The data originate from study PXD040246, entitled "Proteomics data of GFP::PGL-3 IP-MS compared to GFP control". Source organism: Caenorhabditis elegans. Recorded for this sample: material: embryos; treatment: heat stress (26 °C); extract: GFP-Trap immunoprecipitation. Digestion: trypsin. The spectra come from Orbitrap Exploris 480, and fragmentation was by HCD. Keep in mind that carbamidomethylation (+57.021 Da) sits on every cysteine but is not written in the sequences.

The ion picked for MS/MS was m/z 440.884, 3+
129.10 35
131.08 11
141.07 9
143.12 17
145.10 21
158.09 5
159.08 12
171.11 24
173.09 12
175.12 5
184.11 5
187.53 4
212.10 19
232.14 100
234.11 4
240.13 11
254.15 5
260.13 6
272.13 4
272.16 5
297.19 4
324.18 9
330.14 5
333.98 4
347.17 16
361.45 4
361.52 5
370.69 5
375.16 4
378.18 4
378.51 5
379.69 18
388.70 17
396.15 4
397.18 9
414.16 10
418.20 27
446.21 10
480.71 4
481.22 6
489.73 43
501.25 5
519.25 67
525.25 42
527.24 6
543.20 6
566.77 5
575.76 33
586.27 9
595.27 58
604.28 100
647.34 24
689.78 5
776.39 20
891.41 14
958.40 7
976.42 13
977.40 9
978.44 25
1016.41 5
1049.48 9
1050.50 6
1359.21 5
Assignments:
175.12,y1 +R
232.14,y2 +G
347.17,y3 +D
418.20,y4 +A
519.25,y5 +T
260.13,y5²⁺
647.34,y6 +K
324.18,y6²⁺
776.39,y7 +E
388.70,y7²⁺
891.41,y8 +D
446.21,y8²⁺
978.44,y9 +S
489.73,y9²⁺
1049.48,y10 +A
525.25,y10²⁺
575.76,y11²⁺ +T
604.28,y12²⁺ +G
171.11,b2 +LG
272.16,b3 +T
158.09,y1-NH3
330.14,y3-NH3
379.69,y7-H2O²⁺
480.71,y9-H2O²⁺
481.22,y9-NH3²⁺
566.77,y11-H2O²⁺
595.27,y12-H2O²⁺
254.15,b3-H2O
527.24,b6-H2O
143.12,a2
131.08,int GT-CO
141.07,int GT-H2O
145.10,int TA-CO
159.08,int GT
173.09,int TA
Peptide: LGTASDEKTADGR [0.99]
Molecular formula: C52H89N17O23
Matched intensity: 79%
Bonds covered: 12 of 12
Protein match: Fatty acid-binding protein homolog 9 (lbp-9, Q965W1)
Species: Caenorhabditis elegans
Stretches of unproven order: none